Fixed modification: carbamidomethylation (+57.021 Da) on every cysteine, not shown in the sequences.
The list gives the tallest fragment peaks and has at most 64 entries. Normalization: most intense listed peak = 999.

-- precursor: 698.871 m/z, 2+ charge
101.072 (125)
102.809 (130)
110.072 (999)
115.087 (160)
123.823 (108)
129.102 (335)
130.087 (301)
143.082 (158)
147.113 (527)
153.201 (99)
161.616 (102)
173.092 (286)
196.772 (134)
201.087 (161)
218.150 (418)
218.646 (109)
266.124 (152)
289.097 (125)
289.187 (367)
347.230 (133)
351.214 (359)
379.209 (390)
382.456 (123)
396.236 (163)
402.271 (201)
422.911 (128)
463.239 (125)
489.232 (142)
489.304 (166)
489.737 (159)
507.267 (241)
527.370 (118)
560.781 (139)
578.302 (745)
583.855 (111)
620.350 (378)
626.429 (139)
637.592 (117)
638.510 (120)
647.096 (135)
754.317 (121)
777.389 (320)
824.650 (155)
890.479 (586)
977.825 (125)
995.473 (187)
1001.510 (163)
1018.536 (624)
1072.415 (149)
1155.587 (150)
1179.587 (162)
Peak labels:
y1 +K	147.113
y2 +A	218.150
y3 +A	289.187
y4 +L	402.271
y5 +S	489.304
y7 +CQ	777.389
y8 +L	890.479
y9 +Q	1018.536
y10 +H	1155.587
y10++	578.302
b2 +AA	143.082
b4 +VH	379.209
b5 +Q	507.267
b6 +L	620.350
b9 +CQS	995.473
b11 +LA	1179.587
y1-H2O	129.102
y1-NH3	130.087
y9-NH3	1001.510
b9-H2O++	489.232
a2	115.087
a4	351.214
internal HQ	266.124
internal CQ	289.097
imm Q	101.072
imm H	110.072
b9-H2O++ isotope	489.737
Candidates, best first:
1. AAVHQLCQSLAAK | high, 99%
Theoretical neutral mass: 1395.7293 Da
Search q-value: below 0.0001
Protein: Dihydropteridine reductase (A0A8C4FEM5)
Location: 149-161
Taxon: Dicentrarchus labrax

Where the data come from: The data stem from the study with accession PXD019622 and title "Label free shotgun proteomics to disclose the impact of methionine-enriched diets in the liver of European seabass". The biological material was derived from Dicentrarchus labrax. Liver protein extracted in urea/thiourea/CHAPS, 2-D cleanup, SP3 preparation, Trypsin/LysC digestion; nanoLC on 50 cm C18 EASY-Spray column coupled to Q Exactive, positive DDA top-10 HCD; TOP3 precursor-intensity label-free quantification. The sample: material: liver; time: 85 days of feeding. Proteins were proteolysed with trypsin. For these measurements the instrument was Q Exactive.